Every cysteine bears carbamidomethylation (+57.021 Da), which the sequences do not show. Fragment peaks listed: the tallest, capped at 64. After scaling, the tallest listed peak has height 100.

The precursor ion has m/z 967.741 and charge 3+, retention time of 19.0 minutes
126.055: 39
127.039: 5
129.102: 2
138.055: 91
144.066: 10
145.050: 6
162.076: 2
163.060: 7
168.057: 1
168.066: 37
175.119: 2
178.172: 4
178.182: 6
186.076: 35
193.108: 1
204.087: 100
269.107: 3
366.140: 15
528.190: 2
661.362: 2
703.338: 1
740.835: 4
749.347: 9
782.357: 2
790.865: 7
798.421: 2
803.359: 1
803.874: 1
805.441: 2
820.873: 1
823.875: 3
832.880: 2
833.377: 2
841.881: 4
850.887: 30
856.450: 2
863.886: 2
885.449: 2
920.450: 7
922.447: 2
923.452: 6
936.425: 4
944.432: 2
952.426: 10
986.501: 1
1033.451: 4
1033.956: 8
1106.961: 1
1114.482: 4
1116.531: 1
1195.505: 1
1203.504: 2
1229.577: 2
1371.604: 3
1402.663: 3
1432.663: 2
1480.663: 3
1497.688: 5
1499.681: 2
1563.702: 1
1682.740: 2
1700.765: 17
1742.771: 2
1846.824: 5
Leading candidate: HMN[Glycan:HexNAc3Hex4Fuc1]ETSHTQGSLR (high, 90%)
Modifications: an N-glycan of composition HexNAc3Hex4Fuc1 on N3
Theoretical neutral mass: 2900.1863 Da
Matched intensity: 73%
Bond coverage: 6 of 12
Residues whose order the peaks leave open: H1-M2, N3-E4, T8-L12
Fragment annotation: {"175.119": "y1", "661.362": "y6", "798.421": "y7", "885.449": "y8", "986.501": "y9", "1229.577": "y11", "269.107": "b2", "138.055": "HexNAc fragment oxonium", "144.066": "HexNAc fragment oxonium", "168.066": "HexNAc-2H2O oxonium", "186.076": "HexNAc-H2O oxonium", "204.087": "HexNAc oxonium", "366.140": "HexHexNAc oxonium", "528.190": "Hex2HexNAc oxonium", "749.347": "Y0 2+", "850.887": "Y1 2+", "952.426": "Y2 2+", "1033.451": "Y3 2+", "1114.482": "Y4 2+", "1195.505": "Y5 2+", "1497.688": "Y0", "1700.765": "Y1", "1846.824": "Y1+Fuc", "1033.956": "Y3 2+ isotope"}

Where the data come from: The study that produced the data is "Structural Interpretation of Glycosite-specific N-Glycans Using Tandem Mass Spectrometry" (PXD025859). Experimental condition: organism: Mus musculus; material: brain; treatment: sialidase. Proteins were subjected to digestion with trypsin. MS/MS on Orbitrap Fusion Lumos, fragmentation by HCD.